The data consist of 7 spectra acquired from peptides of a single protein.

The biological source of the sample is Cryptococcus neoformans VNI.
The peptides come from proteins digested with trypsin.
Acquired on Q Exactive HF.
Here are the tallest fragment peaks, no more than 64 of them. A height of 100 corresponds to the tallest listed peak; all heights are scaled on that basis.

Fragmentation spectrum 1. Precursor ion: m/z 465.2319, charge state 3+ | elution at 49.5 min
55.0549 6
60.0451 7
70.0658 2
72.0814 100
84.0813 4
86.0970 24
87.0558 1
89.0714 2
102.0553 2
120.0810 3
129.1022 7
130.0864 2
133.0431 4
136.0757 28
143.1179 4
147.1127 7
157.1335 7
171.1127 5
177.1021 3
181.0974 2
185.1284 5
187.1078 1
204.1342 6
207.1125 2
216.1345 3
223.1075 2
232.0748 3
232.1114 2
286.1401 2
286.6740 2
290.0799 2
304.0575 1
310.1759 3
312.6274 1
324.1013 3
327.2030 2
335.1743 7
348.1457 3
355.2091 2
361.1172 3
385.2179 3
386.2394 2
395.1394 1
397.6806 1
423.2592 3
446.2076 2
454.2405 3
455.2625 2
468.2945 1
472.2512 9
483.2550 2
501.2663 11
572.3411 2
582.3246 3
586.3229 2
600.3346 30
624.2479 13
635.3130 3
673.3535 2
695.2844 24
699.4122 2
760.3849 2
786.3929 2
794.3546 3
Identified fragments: a1 60.0451, V immonium 72.0814, K-NH3 immonium 84.0813, L/I immonium 86.0970, E immonium 102.0553, y1-H2O 129.1022, y1-NH3 130.0864, C(cam) immonium 133.0431, GI-CO internal 143.1179, y1 147.1127, GI internal 171.1127, y2-NH3 187.1078, y2 204.1342, b2 216.1345, AC(+57.02) internal 232.0748, GID internal 286.1401, C(+57.02)E internal 290.0799, y5^2+ 312.6274, y3 335.1743, y6^2+ 348.1457, AC(+57.02)E internal 361.1172, b4 386.2394, y7^2+ 397.6806, y4-H2O 446.2076, b5-H2O 483.2550, b5 501.2663, a6 572.3411, b6-H2O 582.3246, b6 600.3346, y5 624.2479, y6 695.2844, y7 794.3546
Peptide call: SKGIDVVAC(+57.02)EMGK
Estimated probability: 99%

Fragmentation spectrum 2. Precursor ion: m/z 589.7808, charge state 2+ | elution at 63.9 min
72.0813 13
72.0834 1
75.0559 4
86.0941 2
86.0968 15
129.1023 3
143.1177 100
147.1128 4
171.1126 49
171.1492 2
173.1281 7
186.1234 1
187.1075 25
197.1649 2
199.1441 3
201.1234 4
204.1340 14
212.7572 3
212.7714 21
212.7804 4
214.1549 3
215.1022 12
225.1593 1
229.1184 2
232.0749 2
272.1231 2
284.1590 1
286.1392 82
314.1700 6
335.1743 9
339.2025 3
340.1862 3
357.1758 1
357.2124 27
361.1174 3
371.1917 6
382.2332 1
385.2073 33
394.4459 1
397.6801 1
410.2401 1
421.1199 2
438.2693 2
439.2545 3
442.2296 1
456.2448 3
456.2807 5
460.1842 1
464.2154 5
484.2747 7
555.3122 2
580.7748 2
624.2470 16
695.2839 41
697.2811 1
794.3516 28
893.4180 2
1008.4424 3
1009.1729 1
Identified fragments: V immonium 72.0813, L/I immonium 86.0968, y1-H2O 129.1023, a2 143.1177, y1 147.1128, b2 171.1126, VV-CO internal 171.1492, y2-H2O 186.1234, y2-NH3 187.1075, VV internal 199.1441, ID-CO internal 201.1234, y2 204.1340, DV internal 215.1022, ID internal 229.1184, AC(+57.02) internal 232.0749, b3 286.1392, DVV internal 314.1700, y3 335.1743, a4 357.2124, AC(+57.02)E internal 361.1174, b4 385.2073, y7^2+ 397.6801, C(+57.02)EM internal 421.1199, a5 456.2807, VAC(+57.02)E internal 460.1842, y4 464.2154, b5 484.2747, b6 555.3122, prec-H2O^2+ 580.7748, y5 624.2470, y6 695.2839, y7 794.3516, y8 893.4180, y9 1008.4424
Peptide call: GIDVVAC(+57.02)EMGK
Estimated probability: 99%

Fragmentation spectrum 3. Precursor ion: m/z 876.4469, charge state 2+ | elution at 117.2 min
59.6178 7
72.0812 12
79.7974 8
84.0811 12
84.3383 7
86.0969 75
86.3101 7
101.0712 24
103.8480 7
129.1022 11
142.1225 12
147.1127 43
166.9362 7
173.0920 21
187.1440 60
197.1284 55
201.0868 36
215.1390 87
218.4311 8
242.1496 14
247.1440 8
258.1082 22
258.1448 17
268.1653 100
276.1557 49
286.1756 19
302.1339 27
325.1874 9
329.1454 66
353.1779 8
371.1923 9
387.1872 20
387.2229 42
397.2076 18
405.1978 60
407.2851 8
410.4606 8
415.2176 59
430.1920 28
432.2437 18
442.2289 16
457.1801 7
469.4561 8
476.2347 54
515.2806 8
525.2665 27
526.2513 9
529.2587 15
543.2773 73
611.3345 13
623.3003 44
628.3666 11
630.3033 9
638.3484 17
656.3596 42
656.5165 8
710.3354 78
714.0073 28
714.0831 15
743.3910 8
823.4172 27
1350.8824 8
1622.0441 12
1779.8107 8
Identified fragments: K-NH3 immonium 84.0811, L/I immonium 86.0969, Q immonium 101.0712, y1-H2O 129.1022, y1 147.1127, TA internal 173.0920, a2 187.1440, b2-H2O 197.1284, AE internal 201.0868, b2 215.1390, QL internal 242.1496, EQ internal 258.1082, y2-H2O 258.1448, b3-H2O 268.1653, y2 276.1557, b3 286.1756, TAE internal 302.1339, AEQ internal 329.1454, EQL internal 371.1923, y3-H2O 387.1872, a4 387.2229, b4-H2O 397.2076, y3 405.1978, b4 415.2176, TAEQ internal 430.1920, AEQL internal 442.2289, y4 476.2347, a5 515.2806, b5-H2O 525.2665, b5-NH3 526.2513, b5 543.2773, y5 623.3003, a6 628.3666, b6-H2O 638.3484, b6 656.3596, y6 710.3354, b7 743.3910, y7 823.4172
Peptide call: LTAEQLSWLSFAEEK
Estimated probability: 99%

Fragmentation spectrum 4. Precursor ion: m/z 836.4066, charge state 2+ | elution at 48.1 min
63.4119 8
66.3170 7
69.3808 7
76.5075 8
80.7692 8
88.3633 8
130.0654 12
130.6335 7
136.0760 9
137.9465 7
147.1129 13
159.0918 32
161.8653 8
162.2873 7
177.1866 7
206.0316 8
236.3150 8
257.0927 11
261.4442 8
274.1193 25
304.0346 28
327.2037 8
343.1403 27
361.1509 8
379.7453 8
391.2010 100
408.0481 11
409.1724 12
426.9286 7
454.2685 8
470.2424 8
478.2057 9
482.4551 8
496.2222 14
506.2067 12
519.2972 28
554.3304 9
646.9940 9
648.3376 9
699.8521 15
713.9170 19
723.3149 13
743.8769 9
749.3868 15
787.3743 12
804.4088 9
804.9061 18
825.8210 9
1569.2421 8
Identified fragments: Y immonium 136.0760, y1 147.1129, W immonium 159.0918, b2 274.1193, y3-CH4SO 327.2037, b3-H2O 343.1403, b3 361.1509, y3 391.2010, SSYA internal 409.1724, b4-H2O 506.2067, y4 519.2972, y5 648.3376, y12^2+ 699.8521, b6 723.3149, y6 749.3868, prec-CH4SO^2+ 804.4088, prec-CH4SO^2+ iso1 804.9061
Peptide call: WSSYAQSLTEKPM(+15.99)K
Estimated probability: 99%

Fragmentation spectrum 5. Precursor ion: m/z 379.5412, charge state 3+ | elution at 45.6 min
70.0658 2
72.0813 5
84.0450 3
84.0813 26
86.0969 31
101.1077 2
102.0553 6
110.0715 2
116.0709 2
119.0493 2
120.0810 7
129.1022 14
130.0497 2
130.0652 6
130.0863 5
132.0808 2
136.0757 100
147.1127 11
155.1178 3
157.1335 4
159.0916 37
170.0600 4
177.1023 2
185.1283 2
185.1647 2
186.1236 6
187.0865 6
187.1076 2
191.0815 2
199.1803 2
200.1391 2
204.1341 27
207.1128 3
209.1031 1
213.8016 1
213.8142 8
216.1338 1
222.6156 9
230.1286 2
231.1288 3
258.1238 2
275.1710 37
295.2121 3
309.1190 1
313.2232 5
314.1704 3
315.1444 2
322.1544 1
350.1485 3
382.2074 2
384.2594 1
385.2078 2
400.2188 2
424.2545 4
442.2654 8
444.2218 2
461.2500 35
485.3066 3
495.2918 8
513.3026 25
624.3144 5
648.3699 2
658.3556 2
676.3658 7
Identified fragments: E-H2O immonium 84.0450, K-NH3 immonium 84.0813, L/I immonium 86.0969, a1 101.1077, E immonium 102.0553, y1-H2O 129.1022, y1-NH3 130.0863, Y immonium 136.0757, y1 147.1127, AI-CO internal 157.1335, W immonium 159.0916, AI internal 185.1283, y2-H2O 186.1236, y2-NH3 187.1076, b2 200.1391, y2 204.1341, y4-NH3^2+ 222.6156, WA-CO internal 230.1286, y4^2+ 231.1288, WA internal 258.1238, y3 275.1710, b3-H2O 295.2121, b3 313.2232, AIE internal 314.1704, WAG internal 315.1444, YW-CO internal 322.1544, YW internal 350.1485, AIEA internal 385.2078, b4-H2O 424.2545, b4 442.2654, y4-NH3 444.2218, y4 461.2500, a5 485.3066, b5-H2O 495.2918, b5 513.3026, y5 624.3144, a6 648.3699, b6-H2O 658.3556, b6 676.3658
Peptide call: KAIEAYWAGK
Estimated probability: 99%

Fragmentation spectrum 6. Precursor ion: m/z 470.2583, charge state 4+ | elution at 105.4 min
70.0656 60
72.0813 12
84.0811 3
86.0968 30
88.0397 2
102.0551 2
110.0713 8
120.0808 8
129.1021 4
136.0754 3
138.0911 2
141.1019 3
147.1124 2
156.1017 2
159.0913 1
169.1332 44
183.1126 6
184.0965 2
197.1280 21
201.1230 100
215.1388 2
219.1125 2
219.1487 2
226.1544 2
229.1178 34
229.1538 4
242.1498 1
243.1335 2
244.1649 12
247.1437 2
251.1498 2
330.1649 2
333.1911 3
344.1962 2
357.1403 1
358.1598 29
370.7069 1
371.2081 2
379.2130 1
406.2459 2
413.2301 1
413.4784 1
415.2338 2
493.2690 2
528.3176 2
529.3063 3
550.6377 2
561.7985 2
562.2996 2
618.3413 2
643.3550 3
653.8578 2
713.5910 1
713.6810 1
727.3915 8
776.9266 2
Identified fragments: P immonium 70.0656, V immonium 72.0813, K-NH3 immonium 84.0811, L/I immonium 86.0968, a1 88.0397, E immonium 102.0551, H immonium 110.0713, F immonium 120.0808, y1-H2O 129.1021, y1 147.1124, PV-CO internal 169.1332, PV internal 197.1280, a2 201.1230, FA internal 219.1125, VF-CO internal 219.1487, y2-H2O 226.1544, b2 229.1178, y2 244.1649, VF internal 247.1437, LH internal 251.1498, PVF internal 344.1962, y6^2+ 379.2130, y14^4+ 413.2301, y14^4+ iso1 413.4784, PVFA internal 415.2338, y8^2+ 493.2690, PVFAL internal 528.3176, y4 529.3063, y14^3+ 550.6377, y9^2+ 561.7985, y10^2+ 618.3413, y11^2+ 653.8578, y12^2+ 727.3915, y13^2+ 776.9266
Peptide call: DLPVFALHLDLDREPK
Estimated probability: 99%

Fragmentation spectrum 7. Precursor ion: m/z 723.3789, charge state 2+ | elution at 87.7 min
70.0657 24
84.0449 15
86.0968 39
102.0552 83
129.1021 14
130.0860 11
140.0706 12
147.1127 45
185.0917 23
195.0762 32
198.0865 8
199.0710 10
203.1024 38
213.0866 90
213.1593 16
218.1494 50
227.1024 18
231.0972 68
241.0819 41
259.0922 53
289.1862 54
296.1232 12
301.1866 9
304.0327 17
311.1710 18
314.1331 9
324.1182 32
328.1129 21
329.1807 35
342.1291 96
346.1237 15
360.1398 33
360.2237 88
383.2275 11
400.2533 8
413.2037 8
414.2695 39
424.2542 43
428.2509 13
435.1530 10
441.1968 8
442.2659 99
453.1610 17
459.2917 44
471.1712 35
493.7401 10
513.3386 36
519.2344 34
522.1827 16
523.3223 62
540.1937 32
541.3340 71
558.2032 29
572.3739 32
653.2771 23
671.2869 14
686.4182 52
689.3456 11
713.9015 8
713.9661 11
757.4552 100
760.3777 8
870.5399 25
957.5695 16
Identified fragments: E-H2O immonium 84.0449, L/I immonium 86.0968, a1 102.0552, y1-H2O 129.1021, y1-NH3 130.0860, y1 147.1127, a2 203.1024, b2-H2O 213.0866, LV internal 213.1593, y2 218.1494, b2 231.0972, EE-H2O internal 241.0819, EE internal 259.0922, y3 289.1862, EES-H2O internal 328.1129, b3-H2O 342.1291, EES internal 346.1237, b3 360.1398, y4 360.2237, y5-NH3 442.2659, y5 459.2917, b4-H2O 471.1712, b5-H2O 558.2032, y6 572.3739, b6-H2O 671.2869, y7 686.4182, y8 757.4552, y9 870.5399, y10 957.5695
Peptide call: ETEESLANLVAAAK
Estimated probability: 99%

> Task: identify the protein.
5-methyltetrahydropteroyltriglutamate--homocysteine S-methyltransferase (CNAG_01890, J9VXF1).

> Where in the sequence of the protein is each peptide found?
KAIEAYWAGK (20-29), SKGIDVVACEMGK (105-117), GIDVVACEMGK (107-117), DLPVFALHLDLDREPK (260-275), LTAEQLSWLSFAEEK (346-360), WSSYAQSLTEKPMK (544-557), ETEESLANLVAAAK (743-756).

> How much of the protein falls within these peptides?
82 of 763 residues; coverage 11%.